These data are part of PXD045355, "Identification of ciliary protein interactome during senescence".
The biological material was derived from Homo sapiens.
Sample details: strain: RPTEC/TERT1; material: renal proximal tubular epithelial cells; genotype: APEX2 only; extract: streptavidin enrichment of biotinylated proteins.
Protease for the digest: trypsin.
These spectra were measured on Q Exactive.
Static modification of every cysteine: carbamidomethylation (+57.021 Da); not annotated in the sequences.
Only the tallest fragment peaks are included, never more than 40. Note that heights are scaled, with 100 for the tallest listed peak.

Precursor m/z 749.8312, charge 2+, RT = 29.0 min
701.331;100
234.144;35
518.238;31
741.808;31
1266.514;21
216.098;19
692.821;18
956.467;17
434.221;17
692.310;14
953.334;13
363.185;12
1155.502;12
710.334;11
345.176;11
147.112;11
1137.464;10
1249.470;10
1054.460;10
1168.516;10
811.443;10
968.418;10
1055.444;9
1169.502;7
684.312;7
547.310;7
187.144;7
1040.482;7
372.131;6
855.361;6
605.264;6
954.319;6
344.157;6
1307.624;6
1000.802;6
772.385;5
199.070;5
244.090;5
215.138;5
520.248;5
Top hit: SQQTSFQSSPCNK - high, 99%
Monoisotopic mass: 1497.6518 Da
Bond coverage: 7 of 12
Neutral mass: 1497.648 Da
Order not shown by the fragments: S1-Q2, S5-Q7, P10-N12
Fragment annotation: y1 at 147.112, b2-NH3 at 199.070, b2 at 216.098, b3 at 344.157, internal PCN at 372.131, y4 at 518.238, y5 at 605.264, y6 at 692.310, y9 at 1054.460, y10 at 1155.502